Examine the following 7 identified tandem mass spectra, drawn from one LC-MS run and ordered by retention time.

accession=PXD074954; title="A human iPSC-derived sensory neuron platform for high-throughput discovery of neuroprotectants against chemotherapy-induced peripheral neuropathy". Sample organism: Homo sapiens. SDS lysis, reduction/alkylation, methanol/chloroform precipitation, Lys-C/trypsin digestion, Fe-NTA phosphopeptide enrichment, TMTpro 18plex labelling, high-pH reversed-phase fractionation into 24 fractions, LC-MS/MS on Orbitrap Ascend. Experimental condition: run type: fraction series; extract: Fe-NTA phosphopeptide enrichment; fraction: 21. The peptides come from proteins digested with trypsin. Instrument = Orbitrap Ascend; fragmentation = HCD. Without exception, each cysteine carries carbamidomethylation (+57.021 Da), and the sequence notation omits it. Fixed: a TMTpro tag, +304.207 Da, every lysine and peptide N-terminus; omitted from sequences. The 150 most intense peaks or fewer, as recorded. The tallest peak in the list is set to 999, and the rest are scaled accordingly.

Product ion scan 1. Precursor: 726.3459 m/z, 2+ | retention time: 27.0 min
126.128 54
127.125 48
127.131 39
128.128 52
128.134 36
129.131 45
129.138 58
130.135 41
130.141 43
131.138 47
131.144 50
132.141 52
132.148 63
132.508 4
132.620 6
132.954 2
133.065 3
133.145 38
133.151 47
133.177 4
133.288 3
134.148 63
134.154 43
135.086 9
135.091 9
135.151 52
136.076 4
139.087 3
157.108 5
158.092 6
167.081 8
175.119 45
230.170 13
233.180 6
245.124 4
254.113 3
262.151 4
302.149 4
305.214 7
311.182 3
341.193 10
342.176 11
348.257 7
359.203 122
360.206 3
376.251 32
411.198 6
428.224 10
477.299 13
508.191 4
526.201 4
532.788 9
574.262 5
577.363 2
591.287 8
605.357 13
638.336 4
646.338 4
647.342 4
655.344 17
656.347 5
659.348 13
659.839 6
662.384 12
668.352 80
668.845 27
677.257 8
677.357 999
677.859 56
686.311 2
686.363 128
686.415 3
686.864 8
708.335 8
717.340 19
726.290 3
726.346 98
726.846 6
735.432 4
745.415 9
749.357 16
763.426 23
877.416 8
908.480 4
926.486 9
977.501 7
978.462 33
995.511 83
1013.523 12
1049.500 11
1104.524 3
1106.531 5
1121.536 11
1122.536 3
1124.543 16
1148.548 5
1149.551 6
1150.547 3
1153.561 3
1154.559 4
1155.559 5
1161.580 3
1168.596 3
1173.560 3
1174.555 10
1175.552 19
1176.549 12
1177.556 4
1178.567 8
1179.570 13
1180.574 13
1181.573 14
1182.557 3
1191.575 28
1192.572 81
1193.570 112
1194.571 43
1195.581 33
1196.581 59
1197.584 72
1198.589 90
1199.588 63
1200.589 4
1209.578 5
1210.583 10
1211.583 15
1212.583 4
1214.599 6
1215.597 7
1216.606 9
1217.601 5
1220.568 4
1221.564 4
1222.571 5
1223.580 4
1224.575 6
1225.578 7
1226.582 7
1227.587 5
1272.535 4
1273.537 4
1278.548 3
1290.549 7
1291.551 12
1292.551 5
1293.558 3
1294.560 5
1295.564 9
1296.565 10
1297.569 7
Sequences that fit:
* ATQGTYS(+79.97)PSR, 99%
Fragment matches: 175.119 y1, 262.151 y2, 359.203 y3, 526.201 y4, 376.251 b1, 477.299 b2, 605.357 b3, 662.384 b4, 763.426 b5, 926.486 b6, 157.108 y1-H2O, 158.092 y1-NH3, 245.124 y2-NH3, 341.193 y3-H2O, 342.176 y3-NH3, 428.224 y4-H3PO4, 508.191 y4-H2O, 591.287 y5-H3PO4, 749.357 y7-H3PO4, 877.416 y8-H3PO4, 978.462 y9-H3PO4, 745.415 b5-H2O, 908.480 b6-H2O, 995.511 b7-H3PO4, 348.257 a1, 577.363 a3, 735.432 a5, 677.357 precursor-H3PO4 2+, 717.340 precursor-H2O 2+, 726.346 precursor 2+, 136.076 imm. Y, 305.214 tag ion, 126.128 reporter ion, 127.125 reporter ion, 127.131 reporter ion, 128.128 reporter ion, 128.134 reporter ion, 129.131 reporter ion, 129.138 reporter ion, 130.135 reporter ion, 130.141 reporter ion, 131.138 reporter ion, 131.144 reporter ion, 132.141 reporter ion, 132.148 reporter ion, 133.145 reporter ion, 133.151 reporter ion, 134.148 reporter ion, 134.154 reporter ion, 135.151 reporter ion, 360.206 y3 M+1, 677.859 precursor-H3PO4 2+ M+1, 726.846 precursor 2+ M+1

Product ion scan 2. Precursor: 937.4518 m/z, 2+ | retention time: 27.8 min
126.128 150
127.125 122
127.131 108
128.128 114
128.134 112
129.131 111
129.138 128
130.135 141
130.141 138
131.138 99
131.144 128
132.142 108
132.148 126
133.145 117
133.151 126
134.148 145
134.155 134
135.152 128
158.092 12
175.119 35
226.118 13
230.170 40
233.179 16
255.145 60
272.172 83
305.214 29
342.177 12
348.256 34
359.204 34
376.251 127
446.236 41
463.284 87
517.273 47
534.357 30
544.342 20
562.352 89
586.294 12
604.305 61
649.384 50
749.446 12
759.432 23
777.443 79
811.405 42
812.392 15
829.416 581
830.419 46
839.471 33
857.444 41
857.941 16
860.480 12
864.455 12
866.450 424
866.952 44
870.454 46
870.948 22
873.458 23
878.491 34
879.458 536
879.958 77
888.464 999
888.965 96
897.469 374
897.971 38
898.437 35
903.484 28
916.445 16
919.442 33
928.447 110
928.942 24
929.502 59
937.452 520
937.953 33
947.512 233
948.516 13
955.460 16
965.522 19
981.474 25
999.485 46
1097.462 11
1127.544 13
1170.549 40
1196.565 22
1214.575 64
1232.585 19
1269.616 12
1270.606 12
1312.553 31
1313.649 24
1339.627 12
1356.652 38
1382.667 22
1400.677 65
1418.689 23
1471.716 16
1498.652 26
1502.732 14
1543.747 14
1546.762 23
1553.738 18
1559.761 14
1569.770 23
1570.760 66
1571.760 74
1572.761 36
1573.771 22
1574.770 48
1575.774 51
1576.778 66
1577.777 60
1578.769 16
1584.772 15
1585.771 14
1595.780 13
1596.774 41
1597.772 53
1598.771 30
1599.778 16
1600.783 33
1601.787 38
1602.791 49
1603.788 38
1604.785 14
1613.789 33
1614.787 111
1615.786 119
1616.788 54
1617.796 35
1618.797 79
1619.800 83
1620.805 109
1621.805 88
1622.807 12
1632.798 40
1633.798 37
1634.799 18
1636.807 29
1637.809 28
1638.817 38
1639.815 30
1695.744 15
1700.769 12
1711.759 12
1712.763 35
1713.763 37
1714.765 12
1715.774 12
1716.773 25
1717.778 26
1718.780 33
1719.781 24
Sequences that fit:
* ASVSQTS(+79.97)PQSASSPR, 95%
Fragment matches: 175.119 y1, 272.172 y2, 359.204 y3, 446.236 y4, 517.273 y5, 604.305 y6, 829.416 y8, 1097.462 y10, 1312.553 y12, 1498.652 y14, 376.251 b1, 463.284 b2, 562.352 b3, 649.384 b4, 777.443 b5, 878.491 b6, 158.092 y1-NH3, 255.145 y2-NH3, 342.177 y3-NH3, 586.294 y6-H2O, 811.405 y8-H2O, 812.392 y8-NH3, 898.437 y9-H3PO4, 999.485 y10-H3PO4, 1127.544 y11-H3PO4, 1214.575 y12-H3PO4, 1313.649 y13-H3PO4, 1400.677 y14-H3PO4, 544.342 b3-H2O, 759.432 b5-H2O, 860.480 b6-H2O, 947.512 b7-H3PO4, 1339.627 b10-H2O, 348.256 a1, 534.357 a3, 749.446 a5, 888.464 precursor-H3PO4 2+, 928.447 precursor-H2O 2+, 937.452 precursor 2+, 226.118 int PQ, 305.214 tag ion, 126.128 reporter ion, 127.125 reporter ion, 127.131 reporter ion, 128.128 reporter ion, 128.134 reporter ion, 129.131 reporter ion, 129.138 reporter ion, 130.135 reporter ion, 130.141 reporter ion, 131.138 reporter ion, 131.144 reporter ion, 132.142 reporter ion, 132.148 reporter ion, 133.145 reporter ion, 133.151 reporter ion, 134.148 reporter ion, 134.155 reporter ion, 135.152 reporter ion, 830.419 y8 M+1, 888.965 precursor-H3PO4 2+ M+1, 928.942 precursor-H2O 2+ M+1, 937.953 precursor 2+ M+1, 948.516 b7-H3PO4 M+1

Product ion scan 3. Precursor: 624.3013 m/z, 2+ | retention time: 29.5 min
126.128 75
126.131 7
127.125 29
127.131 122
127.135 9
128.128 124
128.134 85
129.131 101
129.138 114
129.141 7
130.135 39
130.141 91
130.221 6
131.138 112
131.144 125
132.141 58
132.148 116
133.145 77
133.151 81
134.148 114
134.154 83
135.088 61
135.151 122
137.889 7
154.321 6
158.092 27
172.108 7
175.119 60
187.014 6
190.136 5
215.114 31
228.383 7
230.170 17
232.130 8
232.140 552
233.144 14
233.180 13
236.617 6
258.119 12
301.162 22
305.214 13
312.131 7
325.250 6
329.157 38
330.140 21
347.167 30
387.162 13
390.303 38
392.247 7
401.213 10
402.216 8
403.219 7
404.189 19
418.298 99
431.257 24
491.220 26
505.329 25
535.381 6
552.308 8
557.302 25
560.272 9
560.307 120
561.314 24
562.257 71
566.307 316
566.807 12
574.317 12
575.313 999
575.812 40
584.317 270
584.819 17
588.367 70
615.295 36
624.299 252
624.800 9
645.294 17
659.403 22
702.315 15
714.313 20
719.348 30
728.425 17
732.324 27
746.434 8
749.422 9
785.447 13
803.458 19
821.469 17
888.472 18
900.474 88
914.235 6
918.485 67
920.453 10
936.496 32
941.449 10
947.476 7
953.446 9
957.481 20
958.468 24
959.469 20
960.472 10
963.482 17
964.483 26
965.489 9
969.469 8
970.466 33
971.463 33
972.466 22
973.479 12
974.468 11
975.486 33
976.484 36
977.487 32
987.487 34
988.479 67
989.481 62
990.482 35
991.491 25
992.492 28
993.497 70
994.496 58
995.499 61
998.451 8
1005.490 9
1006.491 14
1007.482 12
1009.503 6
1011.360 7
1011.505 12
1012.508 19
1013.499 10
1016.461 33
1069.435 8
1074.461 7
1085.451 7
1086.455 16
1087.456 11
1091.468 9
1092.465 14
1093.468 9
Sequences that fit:
* IST(+79.97)ASGDGR, 98%
Fragment matches: 175.119 y1, 232.140 y2, 347.167 y3, 404.189 y4, 491.220 y5, 562.257 y6, 418.298 b1, 505.329 b2, 1016.461 b7, 158.092 y1-NH3, 215.114 y2-NH3, 329.157 y3-H2O, 330.140 y3-NH3, 387.162 y4-NH3, 645.294 y7-H3PO4, 732.324 y8-H3PO4, 588.367 b3-H3PO4, 659.403 b4-H3PO4, 746.434 b5-H3PO4, 803.458 b6-H3PO4, 918.485 b7-H3PO4, 998.451 b7-H2O, 390.303 a1, 575.313 precursor-H3PO4 2+, 615.295 precursor-H2O 2+, 624.299 precursor 2+, 305.214 tag ion, 126.128 reporter ion, 126.131 reporter ion, 127.125 reporter ion, 127.131 reporter ion, 127.135 reporter ion, 128.128 reporter ion, 128.134 reporter ion, 129.131 reporter ion, 129.138 reporter ion, 129.141 reporter ion, 130.135 reporter ion, 130.141 reporter ion, 131.138 reporter ion, 131.144 reporter ion, 132.141 reporter ion, 132.148 reporter ion, 133.145 reporter ion, 133.151 reporter ion, 134.148 reporter ion, 134.154 reporter ion, 135.151 reporter ion, 233.144 y2 M+1, 575.812 precursor-H3PO4 2+ M+1, 624.800 precursor 2+ M+1

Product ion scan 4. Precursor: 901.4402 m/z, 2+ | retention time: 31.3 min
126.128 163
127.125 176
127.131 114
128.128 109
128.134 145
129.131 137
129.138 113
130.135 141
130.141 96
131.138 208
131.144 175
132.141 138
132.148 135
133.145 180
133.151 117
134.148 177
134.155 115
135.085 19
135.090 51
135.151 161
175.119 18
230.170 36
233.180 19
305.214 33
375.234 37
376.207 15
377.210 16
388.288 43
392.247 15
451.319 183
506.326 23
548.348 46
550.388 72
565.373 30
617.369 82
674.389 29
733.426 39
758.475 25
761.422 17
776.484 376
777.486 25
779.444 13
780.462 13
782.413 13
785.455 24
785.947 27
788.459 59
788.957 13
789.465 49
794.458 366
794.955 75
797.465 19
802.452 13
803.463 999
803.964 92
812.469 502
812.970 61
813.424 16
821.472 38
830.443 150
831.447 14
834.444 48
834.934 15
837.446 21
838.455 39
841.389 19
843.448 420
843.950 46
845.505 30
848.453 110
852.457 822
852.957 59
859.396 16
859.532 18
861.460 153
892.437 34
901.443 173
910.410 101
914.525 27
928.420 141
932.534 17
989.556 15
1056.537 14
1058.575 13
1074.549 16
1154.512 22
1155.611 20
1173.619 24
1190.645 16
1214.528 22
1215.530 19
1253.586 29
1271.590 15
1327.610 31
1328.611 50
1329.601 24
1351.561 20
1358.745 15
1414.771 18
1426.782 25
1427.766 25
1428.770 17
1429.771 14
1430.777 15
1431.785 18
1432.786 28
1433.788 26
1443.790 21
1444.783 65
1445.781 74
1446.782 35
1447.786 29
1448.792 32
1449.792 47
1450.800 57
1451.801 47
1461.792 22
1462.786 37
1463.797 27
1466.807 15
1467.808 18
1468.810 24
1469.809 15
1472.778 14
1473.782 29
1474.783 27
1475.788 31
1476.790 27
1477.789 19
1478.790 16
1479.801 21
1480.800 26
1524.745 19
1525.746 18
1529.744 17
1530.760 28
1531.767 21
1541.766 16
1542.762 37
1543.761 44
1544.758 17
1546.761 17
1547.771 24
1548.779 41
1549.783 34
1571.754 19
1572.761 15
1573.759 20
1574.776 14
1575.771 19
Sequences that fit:
* SRS(+79.97)GSS(+79.97)PEVK, 98%
Fragment matches: 451.319 y1, 550.388 y2, 776.484 y4, 392.247 b1, 548.348 b2, 859.396 b5, 1351.561 b9, 758.475 y4-H2O, 845.505 y5-H3PO4, 932.534 y6-H3PO4, 989.556 y7-H3PO4, 617.369 b3-H3PO4, 674.389 b4-H3PO4, 761.422 b5-H3PO4, 841.389 b5-H2O, 928.420 b6-H3PO4, 1154.512 b8-H3PO4, 1253.586 b9-H3PO4, 852.457 precursor-H3PO4 2+, 892.437 precursor-H2O 2+, 901.443 precursor 2+, 305.214 tag ion, 126.128 reporter ion, 127.125 reporter ion, 127.131 reporter ion, 128.128 reporter ion, 128.134 reporter ion, 129.131 reporter ion, 129.138 reporter ion, 130.135 reporter ion, 130.141 reporter ion, 131.138 reporter ion, 131.144 reporter ion, 132.141 reporter ion, 132.148 reporter ion, 133.145 reporter ion, 133.151 reporter ion, 134.148 reporter ion, 134.155 reporter ion, 135.151 reporter ion, 777.486 y4 M+1, 852.957 precursor-H3PO4 2+ M+1

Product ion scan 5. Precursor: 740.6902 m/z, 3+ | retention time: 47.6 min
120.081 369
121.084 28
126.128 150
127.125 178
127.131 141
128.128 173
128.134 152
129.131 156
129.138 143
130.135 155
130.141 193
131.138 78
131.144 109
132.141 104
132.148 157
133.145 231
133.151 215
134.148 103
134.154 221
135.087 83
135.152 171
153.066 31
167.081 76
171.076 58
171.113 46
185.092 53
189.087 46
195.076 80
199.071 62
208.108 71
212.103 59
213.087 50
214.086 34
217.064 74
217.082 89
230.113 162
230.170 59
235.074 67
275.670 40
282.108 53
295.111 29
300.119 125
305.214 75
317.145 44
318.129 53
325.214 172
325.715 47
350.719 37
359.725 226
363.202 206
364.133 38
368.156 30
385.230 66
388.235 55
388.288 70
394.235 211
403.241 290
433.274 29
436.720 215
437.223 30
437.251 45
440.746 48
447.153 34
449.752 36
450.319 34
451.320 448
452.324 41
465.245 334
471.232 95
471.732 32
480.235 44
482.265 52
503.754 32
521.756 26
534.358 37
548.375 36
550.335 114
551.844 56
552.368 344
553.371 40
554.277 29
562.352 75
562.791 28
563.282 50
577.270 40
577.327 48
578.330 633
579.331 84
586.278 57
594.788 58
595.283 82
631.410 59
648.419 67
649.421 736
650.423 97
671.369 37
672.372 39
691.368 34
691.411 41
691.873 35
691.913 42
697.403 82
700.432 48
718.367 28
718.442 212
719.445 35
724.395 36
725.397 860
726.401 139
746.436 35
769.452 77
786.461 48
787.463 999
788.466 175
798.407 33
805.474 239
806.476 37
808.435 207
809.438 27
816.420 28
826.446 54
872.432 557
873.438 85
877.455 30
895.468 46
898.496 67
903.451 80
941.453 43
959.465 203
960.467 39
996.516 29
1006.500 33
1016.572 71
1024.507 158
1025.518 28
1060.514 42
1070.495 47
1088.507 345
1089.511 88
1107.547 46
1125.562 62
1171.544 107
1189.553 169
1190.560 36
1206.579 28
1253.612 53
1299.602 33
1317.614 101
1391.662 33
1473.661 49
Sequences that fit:
* CIFM(+15.99)SETQSS(+79.97)PTK, 99%
Fragment matches: 451.320 y1, 552.368 y2, 649.421 y3, 325.214 y3 2+, 816.420 y4, 903.451 y5, 465.245 b1, 578.330 b2, 725.397 b3, 872.432 b4, 959.465 b5, 1088.507 b6, 1189.553 b7, 1317.614 b8, 534.358 y2-H2O, 631.410 y3-H2O, 718.442 y4-H3PO4, 798.407 y4-H2O, 359.725 y4-H3PO4 2+, 805.474 y5-H3PO4, 403.241 y5-H3PO4 2+, 808.435 b4-CH4SO, 895.468 b5-CH4SO, 941.453 b5-H2O, 1024.507 b6-CH4SO, 1070.495 b6-H2O, 1125.562 b7-CH4SO, 1171.544 b7-H2O, 1253.612 b8-CH4SO, 1299.602 b8-H2O, 1473.661 b10-H3PO4, 437.251 a1, 550.335 a2, 697.403 a3, 1060.514 a6, 189.087 int SE-CO, 199.071 int SE-H2O, 212.103 int TQ-H2O, 217.064 int M(+15.99)S-H2O, 217.082 int SE, 230.113 int TQ, 235.074 int M(+15.99)S, 295.111 int FM(+15.99), 300.119 int SET-H2O, 317.145 int TQS, 318.129 int SET, 120.081 imm. F, 305.214 tag ion, 126.128 reporter ion, 127.125 reporter ion, 127.131 reporter ion, 128.128 reporter ion, 128.134 reporter ion, 129.131 reporter ion, 129.138 reporter ion, 130.135 reporter ion, 130.141 reporter ion, 131.138 reporter ion, 131.144 reporter ion, 132.141 reporter ion, 132.148 reporter ion, 133.145 reporter ion, 133.151 reporter ion, 134.148 reporter ion, 134.154 reporter ion, 135.152 reporter ion, 121.084 imm. F M+1, 325.715 y3 2+ M+1, 452.324 y1 M+1, 553.371 y2 M+1, 579.331 b2 M+1, 650.423 y3 M+1, 719.445 y4-H3PO4 M+1, 726.401 b3 M+1, 806.476 y5-H3PO4 M+1, 809.438 b4-CH4SO M+1, 873.438 b4 M+1, 960.467 b5 M+1, 1025.518 b6-CH4SO M+1, 1089.511 b6 M+1, 1190.560 b7 M+1

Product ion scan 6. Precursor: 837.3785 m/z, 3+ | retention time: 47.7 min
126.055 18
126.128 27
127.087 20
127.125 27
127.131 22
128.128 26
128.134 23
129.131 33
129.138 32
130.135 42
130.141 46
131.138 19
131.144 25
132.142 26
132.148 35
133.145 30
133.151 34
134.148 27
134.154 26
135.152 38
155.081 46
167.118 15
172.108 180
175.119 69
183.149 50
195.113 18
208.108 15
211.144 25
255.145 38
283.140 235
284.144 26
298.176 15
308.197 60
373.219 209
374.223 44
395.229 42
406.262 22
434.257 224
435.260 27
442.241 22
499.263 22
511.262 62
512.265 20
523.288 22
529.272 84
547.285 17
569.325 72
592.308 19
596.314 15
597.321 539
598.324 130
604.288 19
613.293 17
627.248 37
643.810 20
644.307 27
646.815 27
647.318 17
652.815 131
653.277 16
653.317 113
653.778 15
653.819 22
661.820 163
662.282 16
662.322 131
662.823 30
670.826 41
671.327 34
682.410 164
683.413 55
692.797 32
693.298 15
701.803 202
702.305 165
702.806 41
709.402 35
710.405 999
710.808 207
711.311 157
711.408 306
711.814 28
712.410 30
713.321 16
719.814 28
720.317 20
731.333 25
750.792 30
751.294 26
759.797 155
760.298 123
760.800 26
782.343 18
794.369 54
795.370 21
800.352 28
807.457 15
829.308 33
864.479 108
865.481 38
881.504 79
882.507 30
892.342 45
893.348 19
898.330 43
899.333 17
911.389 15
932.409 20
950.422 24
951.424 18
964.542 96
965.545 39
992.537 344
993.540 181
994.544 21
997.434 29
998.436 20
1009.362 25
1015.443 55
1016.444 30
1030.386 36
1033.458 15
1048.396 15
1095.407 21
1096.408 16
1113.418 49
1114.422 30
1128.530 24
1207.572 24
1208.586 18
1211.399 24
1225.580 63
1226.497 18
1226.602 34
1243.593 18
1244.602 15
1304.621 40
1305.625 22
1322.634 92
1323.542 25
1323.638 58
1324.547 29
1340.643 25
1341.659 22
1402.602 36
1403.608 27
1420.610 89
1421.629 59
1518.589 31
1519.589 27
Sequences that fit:
* EYIPGQPPLSQS(+79.97)SDSS(+79.97)PTR, 90%
* EYIPGQPPLSQS(+79.97)SDS(+79.97)SPTR, 5%
Fragment matches under the best match: 175.119 y1, 373.219 y3, 627.248 y5, 829.308 y7, 1211.399 y10, 1518.589 y13, 759.797 y13 2+, 434.257 b1, 597.321 b2, 710.405 b3, 807.457 b4, 864.479 b5, 992.537 b6, 442.241 y4-H3PO4, 529.272 y5-H3PO4, 731.333 y7-H3PO4, 898.330 y8-H3PO4, 1113.418 y10-H3PO4, 1226.497 y11-H3PO4, 662.282 y12-H3PO4 2+, 1420.610 y13-H3PO4, 710.808 y13-H3PO4 2+, 750.792 y13-H2O 2+, 892.342 y16-NH3 2+, 406.262 a1, 569.325 a2, 682.410 a3, 964.542 a6, 127.087 int PG-CO, 155.081 int PG, 167.118 int PP-CO, 183.149 int IP-CO, 195.113 int PP, 211.144 int IP, 283.140 int PGQ, 298.176 int PLS, 308.197 int PPL, 395.229 int PPLS, 523.288 int PPLSQ, 126.128 reporter ion, 127.125 reporter ion, 127.131 reporter ion, 128.128 reporter ion, 128.134 reporter ion, 129.131 reporter ion, 129.138 reporter ion, 130.135 reporter ion, 130.141 reporter ion, 131.138 reporter ion, 131.144 reporter ion, 132.142 reporter ion, 132.148 reporter ion, 133.145 reporter ion, 133.151 reporter ion, 134.148 reporter ion, 134.154 reporter ion, 135.152 reporter ion, 284.144 int PGQ M+1, 374.223 y3 M+1, 435.260 b1 M+1, 598.324 b2 M+1, 683.413 a3 M+1, 711.311 y13-H3PO4 2+ M+1, 711.408 b3 M+1, 711.814 y13-H3PO4 2+ M+2, 712.410 b3 M+2, 751.294 y13-H2O 2+ M+1, 760.298 y13 2+ M+1, 760.800 y13 2+ M+2, 865.481 b5 M+1, 899.333 y8-H3PO4 M+1, 965.545 a6 M+1, 993.540 b6 M+1, 994.544 b6 M+2, 1114.422 y10-H3PO4 M+1, 1519.589 y13 M+1

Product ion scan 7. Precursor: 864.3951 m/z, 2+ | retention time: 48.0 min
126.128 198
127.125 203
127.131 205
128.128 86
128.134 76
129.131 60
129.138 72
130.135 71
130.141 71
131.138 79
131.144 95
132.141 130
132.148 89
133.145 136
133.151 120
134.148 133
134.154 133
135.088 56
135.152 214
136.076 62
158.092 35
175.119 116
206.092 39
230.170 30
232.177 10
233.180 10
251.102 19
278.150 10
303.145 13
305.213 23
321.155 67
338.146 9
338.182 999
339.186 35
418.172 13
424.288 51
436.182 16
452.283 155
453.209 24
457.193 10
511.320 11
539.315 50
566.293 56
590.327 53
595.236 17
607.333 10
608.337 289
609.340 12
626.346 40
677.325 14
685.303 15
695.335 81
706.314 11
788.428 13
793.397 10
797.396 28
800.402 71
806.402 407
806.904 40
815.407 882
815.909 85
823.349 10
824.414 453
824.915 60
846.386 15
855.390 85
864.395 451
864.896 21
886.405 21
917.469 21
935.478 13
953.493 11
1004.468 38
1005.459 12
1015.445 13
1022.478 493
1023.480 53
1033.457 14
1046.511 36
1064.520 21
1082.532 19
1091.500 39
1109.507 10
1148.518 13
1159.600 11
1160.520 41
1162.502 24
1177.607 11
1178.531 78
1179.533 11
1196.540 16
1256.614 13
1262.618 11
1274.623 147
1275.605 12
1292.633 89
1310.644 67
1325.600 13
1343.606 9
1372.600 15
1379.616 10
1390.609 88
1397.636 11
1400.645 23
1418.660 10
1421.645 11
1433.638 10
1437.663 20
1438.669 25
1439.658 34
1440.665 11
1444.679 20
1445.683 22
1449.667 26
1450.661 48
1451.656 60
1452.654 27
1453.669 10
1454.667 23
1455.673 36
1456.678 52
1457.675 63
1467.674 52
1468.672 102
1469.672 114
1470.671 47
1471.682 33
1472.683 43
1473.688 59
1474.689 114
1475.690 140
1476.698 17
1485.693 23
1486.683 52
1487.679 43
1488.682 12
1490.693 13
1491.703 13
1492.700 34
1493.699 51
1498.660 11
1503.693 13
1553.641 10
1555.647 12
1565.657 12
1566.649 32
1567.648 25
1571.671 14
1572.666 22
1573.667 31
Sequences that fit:
* FSS(+79.97)PTEELDYR, 99%
Fragment matches: 175.119 y1, 338.182 y2, 453.209 y3, 566.293 y4, 695.335 y5, 1022.478 y8, 595.236 y9 2+, 452.283 b1, 539.315 b2, 706.314 b3, 1033.457 b6, 1162.502 b7, 1390.609 b9, 158.092 y1-NH3, 321.155 y2-NH3, 436.182 y3-NH3, 677.325 y5-H2O, 1004.468 y8-H2O, 1005.459 y8-NH3, 1091.500 y9-H3PO4, 1178.531 y10-H3PO4, 608.337 b3-H3PO4, 886.405 b5-H2O, 935.478 b6-H3PO4, 1015.445 b6-H2O, 1064.520 b7-H3PO4, 1177.607 b8-H3PO4, 1292.633 b9-H3PO4, 1372.600 b9-H2O, 424.288 a1, 511.320 a2, 815.407 precursor-H3PO4 2+, 855.390 precursor-H2O 2+, 864.395 precursor 2+, 457.193 int PTEE, 685.303 int PTEELD, 136.076 imm. Y, 305.213 tag ion, 126.128 reporter ion, 127.125 reporter ion, 127.131 reporter ion, 128.128 reporter ion, 128.134 reporter ion, 129.131 reporter ion, 129.138 reporter ion, 130.135 reporter ion, 130.141 reporter ion, 131.138 reporter ion, 131.144 reporter ion, 132.141 reporter ion, 132.148 reporter ion, 133.145 reporter ion, 133.151 reporter ion, 134.148 reporter ion, 134.154 reporter ion, 135.152 reporter ion, 339.186 y2 M+1, 609.340 b3-H3PO4 M+1, 815.909 precursor-H3PO4 2+ M+1, 864.896 precursor 2+ M+1, 1023.480 y8 M+1, 1179.533 y10-H3PO4 M+1